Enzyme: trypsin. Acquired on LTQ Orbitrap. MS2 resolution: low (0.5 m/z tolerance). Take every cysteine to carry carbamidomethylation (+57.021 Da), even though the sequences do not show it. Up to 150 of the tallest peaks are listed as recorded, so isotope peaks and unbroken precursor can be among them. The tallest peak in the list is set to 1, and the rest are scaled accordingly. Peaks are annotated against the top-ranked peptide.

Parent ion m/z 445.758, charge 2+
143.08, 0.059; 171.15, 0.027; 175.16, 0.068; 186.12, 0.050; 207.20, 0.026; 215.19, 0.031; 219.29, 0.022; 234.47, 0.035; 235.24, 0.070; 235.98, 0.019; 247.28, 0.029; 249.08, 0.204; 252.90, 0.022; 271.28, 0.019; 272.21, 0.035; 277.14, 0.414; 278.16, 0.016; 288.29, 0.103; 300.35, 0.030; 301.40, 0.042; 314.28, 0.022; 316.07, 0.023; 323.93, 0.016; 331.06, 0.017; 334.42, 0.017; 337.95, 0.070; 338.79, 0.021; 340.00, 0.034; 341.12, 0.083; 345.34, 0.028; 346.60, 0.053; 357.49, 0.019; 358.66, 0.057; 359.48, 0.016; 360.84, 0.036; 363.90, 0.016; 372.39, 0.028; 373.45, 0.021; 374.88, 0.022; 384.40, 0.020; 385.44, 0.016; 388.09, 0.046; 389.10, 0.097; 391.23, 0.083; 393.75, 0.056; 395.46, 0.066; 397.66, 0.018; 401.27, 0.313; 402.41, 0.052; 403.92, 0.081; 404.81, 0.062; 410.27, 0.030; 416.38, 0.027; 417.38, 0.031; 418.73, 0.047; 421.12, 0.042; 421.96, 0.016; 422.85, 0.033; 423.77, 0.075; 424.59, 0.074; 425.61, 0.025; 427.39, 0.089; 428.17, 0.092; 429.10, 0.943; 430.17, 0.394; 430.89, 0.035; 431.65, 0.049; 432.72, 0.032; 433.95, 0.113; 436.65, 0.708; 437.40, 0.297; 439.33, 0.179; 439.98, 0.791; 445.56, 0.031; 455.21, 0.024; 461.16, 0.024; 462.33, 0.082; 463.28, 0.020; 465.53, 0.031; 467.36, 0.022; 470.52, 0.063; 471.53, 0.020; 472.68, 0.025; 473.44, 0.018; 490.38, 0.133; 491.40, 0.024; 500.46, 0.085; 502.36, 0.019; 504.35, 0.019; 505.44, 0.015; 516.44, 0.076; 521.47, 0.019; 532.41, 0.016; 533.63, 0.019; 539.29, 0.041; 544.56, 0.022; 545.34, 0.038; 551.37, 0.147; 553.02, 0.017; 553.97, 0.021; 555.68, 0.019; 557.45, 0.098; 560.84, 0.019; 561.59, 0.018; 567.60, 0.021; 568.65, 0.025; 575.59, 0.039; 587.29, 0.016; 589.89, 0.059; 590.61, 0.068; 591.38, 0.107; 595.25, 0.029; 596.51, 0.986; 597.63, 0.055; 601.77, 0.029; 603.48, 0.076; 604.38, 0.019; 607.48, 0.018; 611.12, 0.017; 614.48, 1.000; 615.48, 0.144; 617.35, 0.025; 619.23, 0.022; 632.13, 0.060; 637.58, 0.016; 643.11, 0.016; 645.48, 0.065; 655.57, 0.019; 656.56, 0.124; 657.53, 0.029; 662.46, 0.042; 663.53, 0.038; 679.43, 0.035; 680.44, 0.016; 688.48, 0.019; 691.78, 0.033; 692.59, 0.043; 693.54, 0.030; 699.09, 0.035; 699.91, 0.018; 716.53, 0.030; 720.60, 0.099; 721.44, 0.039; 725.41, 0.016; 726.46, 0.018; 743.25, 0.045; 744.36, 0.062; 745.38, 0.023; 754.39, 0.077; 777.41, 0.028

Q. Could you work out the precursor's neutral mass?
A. The expression (m/z − 1.00728) × 2 evaluates to 889.501 Da.

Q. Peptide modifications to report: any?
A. None to report.

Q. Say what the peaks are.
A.
614.48,y(5)
436.65,precursor-18^2
277.14,b(2)
401.27,y(3)
249.08,a(2)
615.48,y(5) M+1
490.38,b(4)
288.29,y(2)
500.46,y(4)
391.23,b(3)
462.33,a(4)
603.48,b(5)
175.16,y(1)
402.41,y(3) M+1
716.53,b(6)
491.40,b(4) M+1
604.38,b(5) M+1

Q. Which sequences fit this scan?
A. FENVILR
Certainty: 0.98

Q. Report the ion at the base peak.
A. Ion y(5) is the peak at m/z 614.48: the last 5 residues (NVILR), charge 1+.

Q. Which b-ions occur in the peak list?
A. b2, b3, b4, b5 and b6.

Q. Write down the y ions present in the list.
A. y1, y2, y3, y4 and y5.

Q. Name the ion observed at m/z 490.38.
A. You are looking at b(4) at m/z 490.38, which corresponds to the first 4 residues (FENV), charge 1+.